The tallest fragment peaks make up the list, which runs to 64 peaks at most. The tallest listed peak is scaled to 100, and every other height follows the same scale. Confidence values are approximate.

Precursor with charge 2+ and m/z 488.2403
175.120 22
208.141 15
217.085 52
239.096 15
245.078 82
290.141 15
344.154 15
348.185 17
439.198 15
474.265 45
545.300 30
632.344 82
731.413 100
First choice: DEVSAALDR
Conf.: 0.99
PTMs: none
Monoisotopic mass: 974.4669 Da
Share of listed intensity explained: 85%
Backbone bonds with an ion: 6 of 8
Organism: Escherichia coli
Neutral mass: 974.466 Da
Order not fixed by the main ion series: D1-E2, A6-L7
Annotation:
175.120	y1
217.085	a2
245.078	b2
290.141	y2
474.265	y4
545.300	y5
632.344	y6
731.413	y7

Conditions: A mycobacterial DNA-binding protein with a long lysine-rich intrinsically disordered region was analysed for post-translational modifications by limited trypsin proteolysis. The native mycobacterial protein was compared with a recombinant version expressed in E. coli, which lacked the lysine methylation. Proteolysis: trypsin. MS used: TripleTOF 5600.